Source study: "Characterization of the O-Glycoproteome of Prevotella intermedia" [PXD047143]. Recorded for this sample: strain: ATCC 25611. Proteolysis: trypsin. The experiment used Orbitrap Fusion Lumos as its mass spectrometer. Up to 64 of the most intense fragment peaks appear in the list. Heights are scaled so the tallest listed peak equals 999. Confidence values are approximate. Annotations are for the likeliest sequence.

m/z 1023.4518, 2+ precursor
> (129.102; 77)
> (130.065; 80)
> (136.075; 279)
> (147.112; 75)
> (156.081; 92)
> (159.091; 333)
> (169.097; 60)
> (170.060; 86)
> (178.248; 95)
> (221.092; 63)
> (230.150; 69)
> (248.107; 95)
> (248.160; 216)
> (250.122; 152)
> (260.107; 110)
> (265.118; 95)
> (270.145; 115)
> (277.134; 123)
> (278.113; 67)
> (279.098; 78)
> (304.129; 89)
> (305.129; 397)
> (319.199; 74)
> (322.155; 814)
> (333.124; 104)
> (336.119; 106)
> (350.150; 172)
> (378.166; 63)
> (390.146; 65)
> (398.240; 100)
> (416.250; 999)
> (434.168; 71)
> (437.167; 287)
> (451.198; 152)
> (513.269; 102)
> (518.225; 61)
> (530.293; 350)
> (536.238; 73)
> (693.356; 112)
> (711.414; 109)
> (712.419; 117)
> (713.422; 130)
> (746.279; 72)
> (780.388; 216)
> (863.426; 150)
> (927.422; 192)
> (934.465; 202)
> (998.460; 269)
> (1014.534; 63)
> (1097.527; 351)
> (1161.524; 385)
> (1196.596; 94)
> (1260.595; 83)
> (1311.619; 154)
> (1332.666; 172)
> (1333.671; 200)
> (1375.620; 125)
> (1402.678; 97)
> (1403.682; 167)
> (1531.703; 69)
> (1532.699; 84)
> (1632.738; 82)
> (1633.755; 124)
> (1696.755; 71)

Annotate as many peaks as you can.
ion	m/z
y1-H2O	129.10
imm Y	136.08
y1	147.11
imm W	159.09
internal PA	169.10
internal GY	221.09
y2-H2O	230.15
y2	248.16
internal YT	265.12
internal PAT	270.15
internal YN	278.11
internal YD	279.10
y3	319.20
a2	322.16
internal GYD	336.12
b2	350.15
internal YDV	378.17
y4-H2O	398.24
y4	416.25
internal TGYD	437.17
b3	451.20
y5-NH3	513.27
y5	530.29
y6	693.36
y7	780.39
y8-CH4SO	863.43
y8	927.42
y9-CH4SO	934.47
y9	998.46
y10-CH4SO	1097.53
y10	1161.52
y11-CH4SO	1196.60
y11	1260.60
y12-CH4SO	1311.62
y12	1375.62
y14-CH4SO	1531.70
y14-CH4SO iso1	1532.70
y15	1696.76

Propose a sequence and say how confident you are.
WYTGYDVYAM[Oxidation]SYNPATK
Confidence: 0.99

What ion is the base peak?
The annotation at m/z 416.250 is y4, which stands for the last 4 residues (PATK), charge 1+.

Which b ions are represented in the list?
b2 and b3.

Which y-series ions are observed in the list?
y1, y2, y3, y4, y5, y6, y7, y8, y9, y10, y11, y12 and y15.